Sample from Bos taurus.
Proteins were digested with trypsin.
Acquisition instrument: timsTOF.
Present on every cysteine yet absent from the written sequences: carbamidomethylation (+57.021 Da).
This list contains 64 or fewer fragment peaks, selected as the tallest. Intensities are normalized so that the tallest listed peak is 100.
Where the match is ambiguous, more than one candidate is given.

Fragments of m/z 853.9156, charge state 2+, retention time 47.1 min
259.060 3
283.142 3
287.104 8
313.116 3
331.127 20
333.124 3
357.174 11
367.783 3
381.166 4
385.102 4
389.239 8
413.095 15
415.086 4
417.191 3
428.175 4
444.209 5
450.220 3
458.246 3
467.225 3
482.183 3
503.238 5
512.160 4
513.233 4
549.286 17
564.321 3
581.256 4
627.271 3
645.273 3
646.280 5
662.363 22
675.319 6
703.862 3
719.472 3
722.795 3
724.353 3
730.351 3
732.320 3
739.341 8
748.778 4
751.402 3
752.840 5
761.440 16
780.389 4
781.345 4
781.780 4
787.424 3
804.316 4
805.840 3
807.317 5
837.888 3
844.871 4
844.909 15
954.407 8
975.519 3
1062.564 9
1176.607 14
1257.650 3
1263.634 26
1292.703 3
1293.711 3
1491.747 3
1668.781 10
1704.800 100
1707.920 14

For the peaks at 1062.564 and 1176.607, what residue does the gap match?
Delta = 114.043; match: asparagine (N) (residue mass 114.043).

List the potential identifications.
NTDLSNSDVVIVESSK
Probability: 90%
Other possibilities: none close

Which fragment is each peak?
- 313.116: b3-H2O
- 331.127: b3
- 444.209: b4
- 450.220: y4
- 513.233: b5-H2O
- 549.286: y5
- 627.271: b6-H2O
- 645.273: b6
- 662.363: y6
- 732.320: b7
- 761.440: y7
- 844.909: precursor-H2O++
- 975.519: y9
- 1062.564: y10
- 1176.607: y11
- 1257.650: b12
- 1263.634: y12
- 1491.747: y14

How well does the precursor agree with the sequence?
The m/z calculates to 853.9258, so the error is -11.9 ppm.